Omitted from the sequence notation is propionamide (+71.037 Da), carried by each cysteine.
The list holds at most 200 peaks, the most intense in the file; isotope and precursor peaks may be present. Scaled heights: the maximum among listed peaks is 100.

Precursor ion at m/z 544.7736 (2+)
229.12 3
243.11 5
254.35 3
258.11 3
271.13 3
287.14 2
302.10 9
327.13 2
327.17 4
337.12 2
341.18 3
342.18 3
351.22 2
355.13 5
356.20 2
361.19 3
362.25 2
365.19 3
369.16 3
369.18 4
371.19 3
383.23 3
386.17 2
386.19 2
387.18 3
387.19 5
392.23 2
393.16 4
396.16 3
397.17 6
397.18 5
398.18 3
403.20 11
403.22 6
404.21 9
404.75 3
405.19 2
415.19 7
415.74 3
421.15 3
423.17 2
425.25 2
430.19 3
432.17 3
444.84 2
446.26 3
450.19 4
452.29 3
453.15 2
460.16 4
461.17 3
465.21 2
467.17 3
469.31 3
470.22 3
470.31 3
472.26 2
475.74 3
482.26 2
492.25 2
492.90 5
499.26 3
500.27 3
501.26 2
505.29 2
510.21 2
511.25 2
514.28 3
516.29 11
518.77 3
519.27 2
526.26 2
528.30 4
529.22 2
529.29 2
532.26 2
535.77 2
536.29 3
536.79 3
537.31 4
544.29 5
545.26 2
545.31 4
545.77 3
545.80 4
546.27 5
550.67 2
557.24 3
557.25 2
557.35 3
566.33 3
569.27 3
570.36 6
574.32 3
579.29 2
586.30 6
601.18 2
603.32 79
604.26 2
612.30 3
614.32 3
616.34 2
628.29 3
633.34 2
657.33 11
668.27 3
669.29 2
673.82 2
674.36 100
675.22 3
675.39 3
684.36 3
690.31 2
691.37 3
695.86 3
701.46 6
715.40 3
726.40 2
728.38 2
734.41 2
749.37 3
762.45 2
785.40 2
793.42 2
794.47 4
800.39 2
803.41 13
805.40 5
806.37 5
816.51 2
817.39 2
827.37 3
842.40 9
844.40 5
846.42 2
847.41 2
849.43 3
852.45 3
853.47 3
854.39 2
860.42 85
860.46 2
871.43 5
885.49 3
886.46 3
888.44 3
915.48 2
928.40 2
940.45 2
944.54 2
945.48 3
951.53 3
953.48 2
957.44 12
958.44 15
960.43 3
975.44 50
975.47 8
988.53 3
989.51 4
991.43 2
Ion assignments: 674.36: y6, 860.42: y8, 603.32: y5, 975.44: y9, 958.44: y9-NH3, 803.41: y7, 957.44: y9-H2O, 403.20: y3, 516.29: y4, 657.33: y6-NH3, 842.40: y8-H2O, 415.19: b4, 586.30: y5-NH3, 397.17: b4-H2O, 499.26: y4-NH3, 342.18: int(INN), 258.11: int(GEA), 229.12: b2, 398.18: b4-H2O iso1, 800.39: b8, 386.19: y3-NH3, 535.77: prec-H2O^2+, 785.40: y7-H2O
Best hit: LDGEASINNR
Conf.: 99%
Modified residues: none
Elemental formula: C43H73N15O18
Mass error: +6.3 ppm
Bonds covered: 8 of 9
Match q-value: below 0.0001
Measured neutral mass: 1087.533 Da
Order taken from the database: N9-R10

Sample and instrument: The sample analysed here came from Homo sapiens. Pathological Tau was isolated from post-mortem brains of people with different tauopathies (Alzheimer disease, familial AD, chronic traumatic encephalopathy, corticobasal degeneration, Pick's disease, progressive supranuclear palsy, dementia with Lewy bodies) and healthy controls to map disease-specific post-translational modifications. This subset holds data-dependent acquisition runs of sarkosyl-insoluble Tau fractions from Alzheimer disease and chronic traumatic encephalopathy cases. Sample details: material: cerebral cortex; clinical group: Alzheimer disease; extract: sarkosyl-insoluble fraction. Proteins were digested with trypsin. Acquired on timsTOF Pro.